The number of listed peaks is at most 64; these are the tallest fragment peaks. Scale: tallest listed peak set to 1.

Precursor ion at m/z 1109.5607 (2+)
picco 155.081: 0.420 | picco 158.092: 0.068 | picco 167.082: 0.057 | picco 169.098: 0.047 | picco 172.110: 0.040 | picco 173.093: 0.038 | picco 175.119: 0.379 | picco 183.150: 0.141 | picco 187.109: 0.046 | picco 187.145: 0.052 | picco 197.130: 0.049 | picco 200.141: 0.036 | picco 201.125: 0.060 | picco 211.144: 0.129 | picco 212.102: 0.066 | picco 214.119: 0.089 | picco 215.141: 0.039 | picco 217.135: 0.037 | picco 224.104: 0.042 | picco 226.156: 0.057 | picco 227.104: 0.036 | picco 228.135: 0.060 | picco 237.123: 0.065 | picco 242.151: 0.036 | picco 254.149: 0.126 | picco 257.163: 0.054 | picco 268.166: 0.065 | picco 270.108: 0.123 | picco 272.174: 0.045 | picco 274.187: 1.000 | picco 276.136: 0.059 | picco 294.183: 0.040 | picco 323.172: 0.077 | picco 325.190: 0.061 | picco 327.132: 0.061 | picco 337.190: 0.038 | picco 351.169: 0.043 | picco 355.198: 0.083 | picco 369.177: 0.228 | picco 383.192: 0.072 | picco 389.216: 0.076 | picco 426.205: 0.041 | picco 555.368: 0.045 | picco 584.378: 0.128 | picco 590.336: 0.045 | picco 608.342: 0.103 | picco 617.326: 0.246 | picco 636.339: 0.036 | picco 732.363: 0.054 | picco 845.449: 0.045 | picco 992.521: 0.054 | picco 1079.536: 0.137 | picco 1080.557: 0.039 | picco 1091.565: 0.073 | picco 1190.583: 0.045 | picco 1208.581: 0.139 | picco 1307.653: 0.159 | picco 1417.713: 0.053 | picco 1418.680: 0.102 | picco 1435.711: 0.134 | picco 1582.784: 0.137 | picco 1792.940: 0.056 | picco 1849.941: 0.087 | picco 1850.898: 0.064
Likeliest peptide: PGVDGPLFQVESFLDVEDVR (99%)
Matched intensity: 75%
Cleavages seen: 16 of 19
Observed mass: 2217.107 Da
Ion assignments: 175.119 is y(1), 274.187 is y(2), 389.216 is y(3), 617.326 is y(5), 732.363 is y(6), 845.449 is y(7), 992.521 is y(8), 1079.536 is y(9), 1208.581 is y(10), 1307.653 is y(11), 1435.711 is y(12), 1582.784 is y(13), 1792.940 is y(15), 1849.941 is y(16), 155.081 is b(2), 254.149 is b(3), 369.177 is b(4), 426.205 is b(5), 636.339 is b(7), 158.092 is y(1)-NH3, 257.163 is y(2)-NH3, 1190.583 is y(10)-H2O, 1417.713 is y(12)-H2O, 1418.680 is y(12)-NH3, 351.169 is b(4)-H2O, 226.156 is a(3), 608.342 is a(7), 183.150 is int PL-CO, 200.141 is int QV-CO, 211.144 is int PL, 228.135 is int QV, 268.166 is int GPL, 270.108 is int DGP, 276.136 is int FQ, 383.192 is int DGPL

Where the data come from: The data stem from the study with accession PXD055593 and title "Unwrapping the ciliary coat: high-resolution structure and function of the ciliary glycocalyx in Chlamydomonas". The origin of the sample is Chlamydomonas reinhardtii. Conditions of this sample: strain: M32; genotype: wild type; material: isolated cilia. Protein digestion was performed with trypsin. Tandem mass spectra were obtained on Q Exactive HF by means of HCD fragmentation.